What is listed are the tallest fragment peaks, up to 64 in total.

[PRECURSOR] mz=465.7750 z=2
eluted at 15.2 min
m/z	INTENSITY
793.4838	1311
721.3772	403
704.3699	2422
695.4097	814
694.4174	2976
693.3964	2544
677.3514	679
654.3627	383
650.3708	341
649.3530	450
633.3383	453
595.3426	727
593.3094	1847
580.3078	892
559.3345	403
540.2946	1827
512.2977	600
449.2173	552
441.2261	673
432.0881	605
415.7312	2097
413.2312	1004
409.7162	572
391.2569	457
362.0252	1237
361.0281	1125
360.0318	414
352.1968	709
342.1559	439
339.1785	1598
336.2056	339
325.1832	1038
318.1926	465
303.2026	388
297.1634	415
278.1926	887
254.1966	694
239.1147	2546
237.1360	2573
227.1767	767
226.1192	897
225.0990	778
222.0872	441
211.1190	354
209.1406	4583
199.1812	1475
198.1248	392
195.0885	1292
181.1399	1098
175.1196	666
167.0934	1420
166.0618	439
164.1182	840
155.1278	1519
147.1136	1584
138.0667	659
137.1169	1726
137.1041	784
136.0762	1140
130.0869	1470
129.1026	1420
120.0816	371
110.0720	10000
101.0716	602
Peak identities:
155.1278  y1
254.1966  y2
391.2569  y3
595.3426  y5
694.4174  y6
793.4838  y7
237.1360  b2
336.2056  b3
540.2946  b5
677.3514  b6
339.1785  b6^2
137.1169  y1-H2O
318.1926  b3-H2O
209.1406  a2
512.2977  a5
342.1559  int(FGH)
441.2261  int(VFGH)
110.0720  imm. H
120.0816  imm. F
Best candidate: HVVFGHVK[Label:13C(6)15N(2)]
ID confidence: high, 99%
Lower-ranked matches: none in contention
Mods: a heavy SILAC label on K8
Formula: C38[13C]6H67N11[15N]2O9
Calculated mass: 929.5327 Da
Explained intensity: 44%
Bond coverage: 6 of 7
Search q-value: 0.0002
From protein: Peptidyl-prolyl cis-trans isomerase F, mitochondrial (PPIF, P30405)
Protein positions: 168-175
Precursor neutral mass: 929.535 Da
Order not shown by the fragments: F4-G5

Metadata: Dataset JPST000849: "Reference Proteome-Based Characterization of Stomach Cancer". Sample organism: Homo sapiens. Gastric cancer cell lysates mixed with a heavy SILAC-labelled reference proteome, digested, peptides fractionated, and fractions analysed by LC-MS/MS on a Q Exactive. Sample details: strain: SNU-16; material: cells; health: stomach cancer; fraction: fraction 6. Protease for the digest: trypsin. Instrument and fragmentation method: Q Exactive, HCD.